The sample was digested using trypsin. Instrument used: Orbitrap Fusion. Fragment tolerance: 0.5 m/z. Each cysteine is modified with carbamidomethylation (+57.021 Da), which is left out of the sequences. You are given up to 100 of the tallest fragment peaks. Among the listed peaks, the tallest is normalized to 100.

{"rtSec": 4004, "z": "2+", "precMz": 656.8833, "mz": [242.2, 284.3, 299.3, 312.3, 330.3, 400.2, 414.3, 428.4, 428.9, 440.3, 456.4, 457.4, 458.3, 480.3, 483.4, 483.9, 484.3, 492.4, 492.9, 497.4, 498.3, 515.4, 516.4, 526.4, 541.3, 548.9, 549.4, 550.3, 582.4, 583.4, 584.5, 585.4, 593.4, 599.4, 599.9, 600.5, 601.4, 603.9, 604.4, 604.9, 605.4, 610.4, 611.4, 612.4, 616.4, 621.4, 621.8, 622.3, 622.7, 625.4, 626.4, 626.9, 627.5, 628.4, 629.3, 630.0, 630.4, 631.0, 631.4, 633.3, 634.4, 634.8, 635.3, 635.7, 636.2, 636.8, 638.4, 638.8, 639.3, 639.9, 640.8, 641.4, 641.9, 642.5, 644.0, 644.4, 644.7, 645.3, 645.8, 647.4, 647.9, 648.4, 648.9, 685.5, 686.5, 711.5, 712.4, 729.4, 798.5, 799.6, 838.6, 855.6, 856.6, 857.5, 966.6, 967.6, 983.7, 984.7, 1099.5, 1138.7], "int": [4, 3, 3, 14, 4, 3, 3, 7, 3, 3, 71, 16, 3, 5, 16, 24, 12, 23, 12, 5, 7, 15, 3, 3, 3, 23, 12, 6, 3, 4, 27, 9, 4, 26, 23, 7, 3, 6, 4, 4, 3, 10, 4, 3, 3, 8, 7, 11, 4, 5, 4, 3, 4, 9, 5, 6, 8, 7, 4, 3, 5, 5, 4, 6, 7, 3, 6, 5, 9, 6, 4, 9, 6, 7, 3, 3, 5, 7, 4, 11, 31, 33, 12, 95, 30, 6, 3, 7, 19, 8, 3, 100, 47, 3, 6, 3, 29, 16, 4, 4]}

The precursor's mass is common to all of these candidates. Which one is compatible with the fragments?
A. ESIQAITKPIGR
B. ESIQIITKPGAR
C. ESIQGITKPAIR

Option C. Matching b and y ions: 11 for A, 11 for B and 18 for C.

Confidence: secure
Peak annotations: 312.3 [b3-H2O+] | 330.3 [b3+] | 440.3 [b4-H2O+] | 456.4 [y4+] | 457.4 [y4+ isotope] | 483.4 [y9-H2O++] | 492.4 [y9++] | 497.4 [b5-H2O+] | 498.3 [b5-NH3+] | 515.4 [b5+] | 516.4 [b5+ isotope] | 548.9 [y10++] | 584.5 [y5+] | 585.4 [y5+ isotope] | 610.4 [b6-H2O+] | 628.4 [b6+] | 647.9 [prec-H2O++] | 685.5 [y6+] | 686.5 [y6+ isotope] | 711.5 [b7-H2O+] | 729.4 [b7+] | 798.5 [y7+] | 799.6 [y7+ isotope] | 838.6 [y8-NH3+] | 855.6 [y8+] | 856.6 [y8+ isotope] | 983.7 [y9+] | 984.7 [y9+ isotope] | 1138.7 [b11+]